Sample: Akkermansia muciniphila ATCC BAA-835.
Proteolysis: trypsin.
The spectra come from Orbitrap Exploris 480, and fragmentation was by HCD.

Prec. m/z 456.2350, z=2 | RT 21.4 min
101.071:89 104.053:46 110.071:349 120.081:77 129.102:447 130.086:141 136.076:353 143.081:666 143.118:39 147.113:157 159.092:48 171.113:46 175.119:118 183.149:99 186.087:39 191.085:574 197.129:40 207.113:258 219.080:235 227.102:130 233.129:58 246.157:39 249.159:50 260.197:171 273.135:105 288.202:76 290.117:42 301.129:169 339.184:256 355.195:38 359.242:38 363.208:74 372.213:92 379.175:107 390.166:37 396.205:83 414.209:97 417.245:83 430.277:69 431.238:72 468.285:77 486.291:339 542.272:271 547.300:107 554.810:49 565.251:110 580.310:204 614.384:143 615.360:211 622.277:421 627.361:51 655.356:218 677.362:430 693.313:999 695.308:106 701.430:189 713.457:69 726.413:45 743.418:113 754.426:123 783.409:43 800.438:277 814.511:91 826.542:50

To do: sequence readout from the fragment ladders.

The precursor at m/z 456.2350 with charge 2+ has a neutral mass of 910.455 Da.

For the y series, read from the C-terminus and start from water plus a proton (19.018):
y1 175.119: +156.101 = R
y2 288.202: +113.083 = L/I
y3 417.245: +129.043 = E
y4 580.310: +163.065 = Y
y5 677.362: +97.052 = P
Subtract the last y ion from the whole peptide (MH+): 234.10 = a gap that fits A + Y, or F + S, or H + P (order open)

Reading, N- to C-terminus: {234.10}PYELR (unresolved stretches are given as masses). L is written for L/I.

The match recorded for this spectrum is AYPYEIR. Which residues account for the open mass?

234.10 Da is AY, whose residues add up to 234.100.
Total: 910.455 Da calculated, 910.455 Da from the precursor.

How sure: 99%
Interpreted peaks: y5 at 677.362; imm Y at 136.076; a2 at 207.113; y5(2+) at 339.184; y4 at 580.310; y1 at 175.119; y3 at 417.245; y2 at 288.202
Another precursor seems to contribute: HYLQLVKPELK, 3+, precursor 456.61. Ions: y1 at 147.113; y2 at 260.197; b2 at 301.129; y4 at 486.291; b4 at 542.272; y5 at 614.384; b5 at 655.356; y6 at 713.457; b6 at 754.426; y7 at 826.542